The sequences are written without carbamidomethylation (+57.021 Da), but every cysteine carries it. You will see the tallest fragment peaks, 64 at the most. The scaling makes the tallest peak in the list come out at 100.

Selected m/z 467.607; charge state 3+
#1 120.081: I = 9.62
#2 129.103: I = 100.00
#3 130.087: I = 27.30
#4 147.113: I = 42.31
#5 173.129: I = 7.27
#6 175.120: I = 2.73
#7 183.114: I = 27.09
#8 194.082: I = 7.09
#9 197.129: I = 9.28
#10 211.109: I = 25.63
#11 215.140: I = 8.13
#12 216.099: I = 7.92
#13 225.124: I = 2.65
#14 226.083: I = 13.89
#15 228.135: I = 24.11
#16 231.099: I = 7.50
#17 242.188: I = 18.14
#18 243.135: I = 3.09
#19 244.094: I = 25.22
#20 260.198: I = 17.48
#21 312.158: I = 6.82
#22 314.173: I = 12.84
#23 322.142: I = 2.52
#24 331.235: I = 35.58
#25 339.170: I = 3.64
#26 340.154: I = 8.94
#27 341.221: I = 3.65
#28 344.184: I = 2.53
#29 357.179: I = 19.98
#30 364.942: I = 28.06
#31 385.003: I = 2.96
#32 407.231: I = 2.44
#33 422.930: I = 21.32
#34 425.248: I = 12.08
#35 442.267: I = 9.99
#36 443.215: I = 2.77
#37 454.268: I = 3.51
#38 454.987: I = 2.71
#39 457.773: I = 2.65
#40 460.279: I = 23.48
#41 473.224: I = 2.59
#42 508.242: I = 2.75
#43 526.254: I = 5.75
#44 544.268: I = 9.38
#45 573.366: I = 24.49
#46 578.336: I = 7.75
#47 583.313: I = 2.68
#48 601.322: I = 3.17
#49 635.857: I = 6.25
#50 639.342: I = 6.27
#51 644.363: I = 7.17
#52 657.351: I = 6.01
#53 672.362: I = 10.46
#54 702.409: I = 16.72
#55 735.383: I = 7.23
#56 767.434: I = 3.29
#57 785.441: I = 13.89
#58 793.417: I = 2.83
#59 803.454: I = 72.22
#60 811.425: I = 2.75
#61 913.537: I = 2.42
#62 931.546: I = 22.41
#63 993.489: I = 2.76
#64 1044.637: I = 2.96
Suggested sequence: LNELKTEIEALK
ID confidence: 0.99
Bond coverage: 11 of 11
Species: Homo sapiens
Observed mass: 1399.799 Da
Order not fixed by the main ion series: none
Ion assignments: 147.11 y1, 260.20 y2, 331.24 y3, 460.28 y4, 573.37 y5, 702.41 y6, 803.45 y7, 931.55 y8, 1044.64 y9, 644.36 y11^2+, 228.14 b2, 357.18 b3, 129.10 y1-18, 130.09 y1-17, 242.19 y2-18, 442.27 y4-18, 785.44 y7-18, 913.54 y8-18, 578.34 y10-18^2+, 635.86 y11-17^2+, 211.11 b2-17, 339.17 b3-18, 340.15 b3-17, 811.43 b7-17, 215.14 EL-28 internal, 216.10 NE-28 internal, 225.12 EL-18 internal, 226.08 NE-18 internal, 231.10 TE internal, 243.14 EL internal, 244.09 NE internal, 314.17 IEA internal, 344.18 TEI internal, 443.22 EIEA internal, 473.22 TEIE internal

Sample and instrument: The analysed material came from Homo sapiens. Fragmentation technique: HCD.